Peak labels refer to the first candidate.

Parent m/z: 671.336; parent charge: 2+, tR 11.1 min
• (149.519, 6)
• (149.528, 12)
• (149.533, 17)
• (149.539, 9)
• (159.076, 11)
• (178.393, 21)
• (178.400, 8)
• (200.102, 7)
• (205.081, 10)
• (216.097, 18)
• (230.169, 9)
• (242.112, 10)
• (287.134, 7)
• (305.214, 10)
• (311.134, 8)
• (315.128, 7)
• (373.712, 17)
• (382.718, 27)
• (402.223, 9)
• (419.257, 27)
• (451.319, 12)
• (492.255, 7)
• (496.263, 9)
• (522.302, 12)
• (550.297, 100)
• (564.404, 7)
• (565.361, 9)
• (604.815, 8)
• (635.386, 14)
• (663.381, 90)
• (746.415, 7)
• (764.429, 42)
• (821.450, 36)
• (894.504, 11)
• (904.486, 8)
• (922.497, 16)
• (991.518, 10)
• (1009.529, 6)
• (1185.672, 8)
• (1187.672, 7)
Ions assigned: 205.081: y2 +AD, 419.257: b1 +[TMTpro]-N, 550.297: b2 +M, 663.381: b3 +I, 764.429: b4 +T, 821.450: b5 +G, 922.497: b6 +T, 1009.529: b7 +S, 315.128: y3-H2O, 746.415: b4-H2O, 904.486: b6-H2O, 991.518: b7-H2O, 522.302: a2, 635.386: a3, 894.504: a6, 159.076: internal TG, 200.102: internal QA, 216.097: internal SQ, 287.134: internal SQA, 305.214: whole tag
Leading candidate: [TMTpro]-NMITGTSQAD
Estimated confidence: 99%
Molecular formula: C48[13C]7H93N13[15N]2O21S
Explained intensity: 67%
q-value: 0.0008
Taxon: Saccharomyces cerevisiae
Cleavage: one end was not made by the enzyme
Residues the ladder does not order: A9-D10

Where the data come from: The sample was prepared from Saccharomyces cerevisiae. Sample conditions: strain: W303; material: cells; genotype: wild type; medium: YEPD (yeast extract, peptone, glucose); method: TMT isobaric labelling. The sample was digested using trypsin. The technique used to fragment the peptides was HCD.